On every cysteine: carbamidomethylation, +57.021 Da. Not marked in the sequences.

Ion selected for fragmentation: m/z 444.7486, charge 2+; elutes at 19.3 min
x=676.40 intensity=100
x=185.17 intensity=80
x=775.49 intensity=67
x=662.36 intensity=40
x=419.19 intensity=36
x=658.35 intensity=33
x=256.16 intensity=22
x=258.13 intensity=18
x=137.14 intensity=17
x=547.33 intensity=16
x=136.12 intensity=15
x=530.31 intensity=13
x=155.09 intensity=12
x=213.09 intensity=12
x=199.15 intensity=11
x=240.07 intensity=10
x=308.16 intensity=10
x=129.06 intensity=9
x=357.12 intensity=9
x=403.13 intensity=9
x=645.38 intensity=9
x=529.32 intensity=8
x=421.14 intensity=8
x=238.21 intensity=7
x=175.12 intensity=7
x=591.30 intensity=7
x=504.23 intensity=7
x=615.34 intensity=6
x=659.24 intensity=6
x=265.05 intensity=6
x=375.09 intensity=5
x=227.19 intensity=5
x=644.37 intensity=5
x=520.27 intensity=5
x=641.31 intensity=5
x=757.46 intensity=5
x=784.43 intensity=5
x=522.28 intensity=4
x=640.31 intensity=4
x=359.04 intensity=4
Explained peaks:
- 155.09: y_1 +K[+8.0142]
- 256.16: y_2 +T
- 419.19: y_3 +Y
- 547.33: y_4 +Q
- 676.40: y_5 +E
- 775.49: y_6 +V
- 213.09: b_2 +LV
- 137.14: y_1-H2O
- 238.21: y_2-H2O
- 529.32: y_4-H2O
- 530.31: y_4-NH3
- 757.46: y_6-H2O
- 615.34: b_5-H2O
- 185.17: a_2
- 136.12: imm. Y
Peptide call: LVEQYTK[+8.0142] (very strong)
Elemental formula: C34[13C]6H65N7[15N]2O13 | Theoretical neutral mass: 887.4844 Da | Mass error: -2.0 ppm | Explained intensity: 63% | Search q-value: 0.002 | Protein: Splicing factor 3A subunit 1 (SF3A1, Q15459) | Position in protein: 211-217 | Protein's organism: Homo sapiens | Measured neutral mass: 887.483 Da | Order not fixed by the main ion series: none

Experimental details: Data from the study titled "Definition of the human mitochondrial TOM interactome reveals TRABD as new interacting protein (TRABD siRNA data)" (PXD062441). Taxonomy: Homo sapiens. Recorded for this sample: strain: HEK293 Flp-In T-REx; material: whole cell lysate; medium: SILAC DMEM high glucose with 10% dialyzed FBS; time: 72 h after siRNA transfection; silac mix: TRABD siRNA versus non-targeting siRNA. The digesting enzyme was trypsin. How were the spectra acquired? On Orbitrap Ascend, using HCD. Fragments were measured at unit resolution, so match them within 0.5 m/z.